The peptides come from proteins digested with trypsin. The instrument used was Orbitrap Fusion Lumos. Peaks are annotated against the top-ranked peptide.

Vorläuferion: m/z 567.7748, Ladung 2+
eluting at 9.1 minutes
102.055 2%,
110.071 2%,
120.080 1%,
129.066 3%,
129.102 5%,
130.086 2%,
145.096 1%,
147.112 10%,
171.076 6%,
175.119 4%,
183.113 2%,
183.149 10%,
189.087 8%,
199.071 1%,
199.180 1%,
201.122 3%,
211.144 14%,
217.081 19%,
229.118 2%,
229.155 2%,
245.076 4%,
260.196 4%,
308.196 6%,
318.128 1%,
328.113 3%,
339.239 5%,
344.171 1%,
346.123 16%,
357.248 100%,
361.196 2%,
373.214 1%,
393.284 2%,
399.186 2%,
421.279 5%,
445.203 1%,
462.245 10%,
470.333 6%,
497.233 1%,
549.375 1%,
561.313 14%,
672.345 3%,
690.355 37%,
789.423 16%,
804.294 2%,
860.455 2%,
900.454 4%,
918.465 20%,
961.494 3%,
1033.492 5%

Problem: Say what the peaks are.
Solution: 102.055: immonium E | 175.119: y1 | 183.113: int(VT-H2O) | 189.087: a2 | 199.071: b2-H2O | 201.122: int(VT) | 217.081: b2 | 229.118: int(EV) | 245.076: int(DE) | 318.128: a3 | 328.113: b3-H2O | 344.171: y2-NH3 | 346.123: b3 | 361.196: y2 | 462.245: y3 | 561.313: y4 | 672.345: y5-H2O | 690.355: y5 | 789.423: y6 | 900.454: y7-H2O | 918.465: y7 | 1033.492: y8

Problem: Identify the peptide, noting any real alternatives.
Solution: TDEVEVTWR
ID confidence: secure, 99%

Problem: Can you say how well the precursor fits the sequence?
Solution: With a calculated m/z of 567.7749, the error comes to -0.2 ppm.

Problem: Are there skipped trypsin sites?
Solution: It has none.

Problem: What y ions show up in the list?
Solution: y1, y2, y3, y4, y5, y6, y7 and y8.